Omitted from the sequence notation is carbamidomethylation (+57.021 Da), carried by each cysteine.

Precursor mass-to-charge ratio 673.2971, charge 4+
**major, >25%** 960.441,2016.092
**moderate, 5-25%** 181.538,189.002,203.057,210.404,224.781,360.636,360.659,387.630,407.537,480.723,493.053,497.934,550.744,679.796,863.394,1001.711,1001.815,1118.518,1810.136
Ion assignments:
* 480.723 = y8^2
* 550.744 = b9^2
* 679.796 = y12-NH3^2
* 863.394 = y7
* 960.441 = y8
* 1118.518 = y10
Rank 1: KDFHNENTNNTQESAPNTDDRDK 60%

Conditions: The sample was obtained from Saccharomyces cerevisiae. Conditions of this sample: material: affinity pull-down eluate. Proteolysis was carried out with trypsin. Spectrometer: Orbitrap Fusion Lumos. The software merged each recognised isotope cluster into one peak at charge 1.